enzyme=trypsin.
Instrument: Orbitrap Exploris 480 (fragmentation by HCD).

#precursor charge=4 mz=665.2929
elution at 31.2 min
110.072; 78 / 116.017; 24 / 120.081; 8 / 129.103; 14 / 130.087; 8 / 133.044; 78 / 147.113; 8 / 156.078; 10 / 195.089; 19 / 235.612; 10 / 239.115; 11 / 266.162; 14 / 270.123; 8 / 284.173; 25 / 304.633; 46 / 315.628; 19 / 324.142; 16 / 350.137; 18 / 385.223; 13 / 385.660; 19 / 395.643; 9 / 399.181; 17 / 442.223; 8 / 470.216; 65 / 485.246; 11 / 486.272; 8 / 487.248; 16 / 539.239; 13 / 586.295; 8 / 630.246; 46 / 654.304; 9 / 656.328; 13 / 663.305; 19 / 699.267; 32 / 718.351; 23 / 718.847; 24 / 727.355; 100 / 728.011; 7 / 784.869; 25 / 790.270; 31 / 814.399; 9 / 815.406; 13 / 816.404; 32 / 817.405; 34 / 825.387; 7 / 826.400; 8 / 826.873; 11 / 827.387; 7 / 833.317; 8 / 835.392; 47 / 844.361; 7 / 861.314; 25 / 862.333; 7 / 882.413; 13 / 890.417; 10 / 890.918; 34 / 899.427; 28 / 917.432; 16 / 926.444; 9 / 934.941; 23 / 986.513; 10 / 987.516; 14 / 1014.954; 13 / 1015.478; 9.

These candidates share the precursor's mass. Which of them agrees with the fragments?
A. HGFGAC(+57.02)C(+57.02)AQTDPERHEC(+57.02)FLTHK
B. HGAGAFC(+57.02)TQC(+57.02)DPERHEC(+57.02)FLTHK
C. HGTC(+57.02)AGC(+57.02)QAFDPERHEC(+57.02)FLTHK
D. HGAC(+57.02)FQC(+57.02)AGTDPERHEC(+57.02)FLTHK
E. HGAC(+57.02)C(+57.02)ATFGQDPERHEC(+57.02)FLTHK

Answer: A
b and y ions matched to peaks: 18 for A, 7 for B, 7 for C, 10 for D and 7 for E.

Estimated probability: 99%
Annotation:
y1: 147.113
y2: 284.173
y3: 385.223
y11 2+: 727.355
y12 2+: 784.869
y13 2+: 835.392
y14 2+: 899.427
y15 2+: 934.941
y16 2+: 1014.954
b2: 195.089
b4: 399.181
b5: 470.216
b5 2+: 235.612
b6: 630.246
b6 2+: 315.628
b7: 790.270
b7 2+: 395.643
b8: 861.314
y1-H2O: 129.103
y1-NH3: 130.087
y2-H2O: 266.162
y11-H2O 2+: 718.351
y11-NH3 2+: 718.847
y13-NH3 2+: 826.873
y14-H2O 2+: 890.417
y14-NH3 2+: 890.918
b3-H2O: 324.142
a5: 442.223
a8: 833.317
int(TH): 239.115
imm(H): 110.072
imm(F): 120.081
imm(C(cam)): 133.044